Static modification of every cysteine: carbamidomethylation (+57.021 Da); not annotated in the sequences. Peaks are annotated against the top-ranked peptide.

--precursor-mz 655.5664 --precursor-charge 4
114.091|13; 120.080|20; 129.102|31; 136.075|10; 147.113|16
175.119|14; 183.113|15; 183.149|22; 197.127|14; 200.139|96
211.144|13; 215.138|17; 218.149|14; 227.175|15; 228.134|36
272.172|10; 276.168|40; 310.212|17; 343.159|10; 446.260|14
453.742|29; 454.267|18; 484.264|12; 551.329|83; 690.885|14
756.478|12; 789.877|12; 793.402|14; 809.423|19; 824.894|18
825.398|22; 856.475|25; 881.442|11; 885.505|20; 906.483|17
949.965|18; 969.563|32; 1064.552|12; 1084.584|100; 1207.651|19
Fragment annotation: y1 +K = 147.113, y2 +A = 218.149, y15^2+ = 824.894, y16^2+ +I = 881.442, y1-H2O = 129.102, y2-H2O = 200.139, y20-NH3^2+ = 1064.552, y15^2+ iso1 = 825.398
Call: QCAN[+0.9840]LQAAIADAEQRGEM[+15.9949]ALKDAK (prob. 0.15) or QCANLQAAIADAEQ[+0.9840]RGEM[+15.9949]ALKDAK (prob. 0.10) or QCANLQ[+0.9840]AAIADAEQRGEM[+15.9949]ALKDAK (prob. 0.05)
Positional isomers that this scan does not fully resolve.
Neutral mass: 2618.236 Da

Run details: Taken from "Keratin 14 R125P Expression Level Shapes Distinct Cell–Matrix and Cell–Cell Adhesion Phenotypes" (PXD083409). The sample was prepared from Homo sapiens. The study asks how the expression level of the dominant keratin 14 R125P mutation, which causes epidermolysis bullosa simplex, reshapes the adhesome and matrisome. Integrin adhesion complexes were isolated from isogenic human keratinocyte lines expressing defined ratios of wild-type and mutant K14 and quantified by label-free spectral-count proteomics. The sample: material: integrin adhesion complexes from keratinocytes; time: 72 h culture; extract: DTBP-crosslinked integrin adhesion complex isolation, in-gel trypsin digestion. The sample was digested using trypsin. Instrument: Q Exactive HF.